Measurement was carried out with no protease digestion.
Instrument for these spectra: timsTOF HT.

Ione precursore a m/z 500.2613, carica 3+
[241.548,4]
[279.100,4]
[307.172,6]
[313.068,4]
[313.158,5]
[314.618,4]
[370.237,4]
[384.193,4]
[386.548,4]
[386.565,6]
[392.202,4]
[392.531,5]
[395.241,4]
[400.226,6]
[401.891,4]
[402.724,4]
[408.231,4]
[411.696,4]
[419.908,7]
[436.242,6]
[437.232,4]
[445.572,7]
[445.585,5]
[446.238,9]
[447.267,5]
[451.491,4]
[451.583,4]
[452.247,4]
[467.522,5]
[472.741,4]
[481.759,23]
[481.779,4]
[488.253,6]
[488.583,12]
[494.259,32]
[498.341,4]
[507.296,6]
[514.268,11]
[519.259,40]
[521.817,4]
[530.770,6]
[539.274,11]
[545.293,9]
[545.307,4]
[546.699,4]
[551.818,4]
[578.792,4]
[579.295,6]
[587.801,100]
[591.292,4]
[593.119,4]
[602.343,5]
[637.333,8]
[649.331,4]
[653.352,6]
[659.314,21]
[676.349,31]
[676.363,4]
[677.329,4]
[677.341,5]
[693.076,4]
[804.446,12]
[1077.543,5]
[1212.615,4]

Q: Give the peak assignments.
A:
y2	279.100
y5	676.349
y6	804.446
y6(2+)	402.724
y7(2+)	446.238
y8(2+)	481.759
y9	1077.543
y9(2+)	539.274
y10(2+)	587.801
y10(3+)	392.202
y11(2+)	637.333
b12(2+)	676.363
y5-17	659.314
y7-18(2+)	437.232
y10-18(2+)	578.792
y10-17(2+)	579.295
y12-17(2+)	677.341
b3-18	307.172
b5-18	519.259
b7-18	677.329
b10-18(2+)	545.293
precursor-18(3+)	494.259

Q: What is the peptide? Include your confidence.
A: QPVPDASKQRLME
Confidence in the match: 99%